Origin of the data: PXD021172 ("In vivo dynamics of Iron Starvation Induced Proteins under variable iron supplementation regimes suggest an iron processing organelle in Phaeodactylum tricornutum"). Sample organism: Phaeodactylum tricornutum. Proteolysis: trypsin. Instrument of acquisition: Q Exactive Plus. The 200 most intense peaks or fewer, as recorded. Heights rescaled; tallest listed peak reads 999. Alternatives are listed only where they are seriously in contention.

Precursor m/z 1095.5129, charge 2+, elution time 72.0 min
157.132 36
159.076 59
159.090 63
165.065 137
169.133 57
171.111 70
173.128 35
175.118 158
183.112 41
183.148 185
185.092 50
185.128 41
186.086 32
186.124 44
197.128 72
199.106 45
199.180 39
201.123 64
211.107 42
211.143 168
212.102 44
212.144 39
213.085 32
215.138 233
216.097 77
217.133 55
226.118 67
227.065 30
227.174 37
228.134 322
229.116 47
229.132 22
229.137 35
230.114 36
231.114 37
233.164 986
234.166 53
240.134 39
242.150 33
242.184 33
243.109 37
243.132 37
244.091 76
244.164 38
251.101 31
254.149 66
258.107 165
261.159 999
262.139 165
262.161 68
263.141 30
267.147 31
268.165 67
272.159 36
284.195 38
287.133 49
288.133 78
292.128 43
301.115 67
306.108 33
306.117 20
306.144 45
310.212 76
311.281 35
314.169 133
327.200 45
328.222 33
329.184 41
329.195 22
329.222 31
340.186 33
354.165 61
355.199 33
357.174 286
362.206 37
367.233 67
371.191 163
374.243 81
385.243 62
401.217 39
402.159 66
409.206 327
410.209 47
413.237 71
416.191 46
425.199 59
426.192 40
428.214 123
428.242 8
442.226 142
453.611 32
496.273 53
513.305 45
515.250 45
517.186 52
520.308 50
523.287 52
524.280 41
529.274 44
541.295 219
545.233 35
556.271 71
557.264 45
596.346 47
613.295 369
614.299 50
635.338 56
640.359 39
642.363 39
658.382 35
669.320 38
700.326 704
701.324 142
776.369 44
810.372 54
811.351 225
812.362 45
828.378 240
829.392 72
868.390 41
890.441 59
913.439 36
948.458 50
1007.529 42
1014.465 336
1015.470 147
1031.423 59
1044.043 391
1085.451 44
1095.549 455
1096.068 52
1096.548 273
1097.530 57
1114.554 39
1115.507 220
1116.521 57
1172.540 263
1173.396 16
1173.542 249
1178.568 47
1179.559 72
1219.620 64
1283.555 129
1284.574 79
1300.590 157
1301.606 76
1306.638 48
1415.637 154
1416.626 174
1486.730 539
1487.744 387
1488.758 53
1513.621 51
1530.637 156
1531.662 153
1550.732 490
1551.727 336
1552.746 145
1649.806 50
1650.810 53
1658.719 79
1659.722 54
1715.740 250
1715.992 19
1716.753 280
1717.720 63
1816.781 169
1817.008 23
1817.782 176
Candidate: FLLTGGADDQGTWQSGFFDK
Confidence in the match: 0.99
Error: +2.1 ppm; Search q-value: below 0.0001; Measured neutral mass: 2189.011 Da
Peak labels: 261.159 = b2 | 233.164 = a2 | 700.326 = y6 | 613.295 = y5 | 1014.465 = y8 | 409.206 = y3 | 1716.753 = y16 iso1 | 1172.540 = y10 | 1715.740 = y16 | 1173.542 = y10 iso1 | 828.378 = y7 | 215.138 = internal LT | 811.351 = y7-NH3 | 1115.507 = y9 | 1817.782 = y17 iso1 | 1816.781 = y17 | 262.139 = y2 | 1300.590 = y11 | 1530.637 = y13 | 1415.637 = y12 | 1015.470 = y8 iso1 | 701.324 = y6 iso1 | 1283.555 = y11-NH3 | 374.243 = b3 | 1658.719 = y15 | 288.133 = internal TW | 216.097 = internal QS | 244.091 = internal DQ | 310.212 = internal LLT-H2O | 197.128 = internal LT-H2O | 556.271 = y4 | 262.161 = b2 iso1 | 301.115 = internal DQG | 402.159 = internal DQGT | 254.149 = internal LTG-H2O | 159.090 = immonium W | 385.243 = internal LLTG | 890.441 = b9 | 159.076 = internal TG | 1659.722 = y15 iso1 | 810.372 = y7-H2O | 234.166 = a2 iso1 | 1513.621 = y13-NH3 | 614.299 = y5 iso1 | 287.133 = internal QGT | 410.209 = y3 iso1 | 416.191 = internal TWQ | 812.362 = y7-NH3 iso1 | 292.128 = internal SGF | 329.184 = internal LTGG | 199.180 = internal LL-CO | 642.363 = b7-H2O | 227.174 = internal LL | 272.159 = internal LTG | 328.222 = internal LLT | 186.086 = internal QG | 263.141 = y2 iso1